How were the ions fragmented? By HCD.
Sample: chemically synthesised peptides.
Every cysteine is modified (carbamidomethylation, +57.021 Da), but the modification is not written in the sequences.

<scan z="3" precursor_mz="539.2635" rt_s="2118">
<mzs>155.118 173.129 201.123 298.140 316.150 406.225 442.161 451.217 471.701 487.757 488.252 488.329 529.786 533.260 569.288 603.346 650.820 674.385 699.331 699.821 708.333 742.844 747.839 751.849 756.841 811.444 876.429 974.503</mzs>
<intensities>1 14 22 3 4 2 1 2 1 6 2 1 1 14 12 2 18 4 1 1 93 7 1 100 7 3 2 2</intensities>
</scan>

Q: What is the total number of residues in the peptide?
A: It has 13 residues.

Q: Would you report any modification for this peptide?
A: Negative.

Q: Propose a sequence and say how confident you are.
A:
1. LSDYYYHADLLSR - 0.99

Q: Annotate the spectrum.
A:
a2+ 173.13
b2+ 201.12
b3-H2O+ 298.14
b3+ 316.15
y7++ 406.23
int. DYY 442.16
b7++ 471.70
y8++ 487.76
parent-H2O+++ 533.26
y9++ 569.29
y5+ 603.35
y10++ 650.82
y6+ 674.39
y11-H2O++ 699.33
y11-NH3++ 699.82
y11++ 708.33
y12-H2O++ 742.84
y12++ 751.85
y7+ 811.44
y8+ 974.50

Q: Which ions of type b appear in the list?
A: b2, b3 and b7.

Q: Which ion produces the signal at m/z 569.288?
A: The annotation at m/z 569.288 is y9++, which stands for the last 9 residues (YYHADLLSR), charge 2+.

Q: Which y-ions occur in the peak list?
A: y5, y6, y7, y8, y9, y10, y11 and y12.

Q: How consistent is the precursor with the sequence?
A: The expected m/z is 539.2632, making the error +0.5 ppm.